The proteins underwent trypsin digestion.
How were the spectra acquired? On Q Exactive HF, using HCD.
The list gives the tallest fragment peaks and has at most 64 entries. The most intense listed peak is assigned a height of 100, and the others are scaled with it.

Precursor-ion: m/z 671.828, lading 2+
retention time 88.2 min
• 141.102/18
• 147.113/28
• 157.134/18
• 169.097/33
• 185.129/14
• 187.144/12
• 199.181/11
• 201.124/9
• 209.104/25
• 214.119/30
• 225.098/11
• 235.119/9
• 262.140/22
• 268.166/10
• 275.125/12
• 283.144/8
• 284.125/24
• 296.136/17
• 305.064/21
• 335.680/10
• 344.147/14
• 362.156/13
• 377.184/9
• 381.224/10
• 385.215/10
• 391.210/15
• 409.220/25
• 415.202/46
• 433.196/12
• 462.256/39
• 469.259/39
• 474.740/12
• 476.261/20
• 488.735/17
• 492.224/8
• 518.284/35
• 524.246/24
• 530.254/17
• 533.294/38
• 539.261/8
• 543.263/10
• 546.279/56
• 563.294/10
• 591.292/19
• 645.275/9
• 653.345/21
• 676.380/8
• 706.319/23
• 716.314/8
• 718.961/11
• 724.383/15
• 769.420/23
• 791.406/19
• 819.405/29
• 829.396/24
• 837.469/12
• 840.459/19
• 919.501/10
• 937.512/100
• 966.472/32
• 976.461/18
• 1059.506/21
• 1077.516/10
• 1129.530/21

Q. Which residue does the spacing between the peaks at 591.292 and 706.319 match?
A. Taking the difference yields 115.027, in agreement with aspartate (D), residue mass 115.027.

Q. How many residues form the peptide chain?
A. Residues: 11.

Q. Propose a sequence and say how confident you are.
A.
- VNYFLDVEMGR, probability 99%

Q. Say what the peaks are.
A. 214.119 is b(2), 377.184 is b(3), 492.224 is y(4), 524.246 is b(4), 591.292 is y(5), 706.319 is y(6), 819.405 is y(7), 966.472 is y(8), 1129.530 is y(9)

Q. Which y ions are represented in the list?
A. y4, y5, y6, y7, y8 and y9.

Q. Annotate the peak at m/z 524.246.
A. m/z 524.246 is labelled b(4), which refers to the first 4 residues (VNYF), charge 1+.

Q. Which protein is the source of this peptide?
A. Cystatin-C (Cst3, P21460), residues 80 to 90.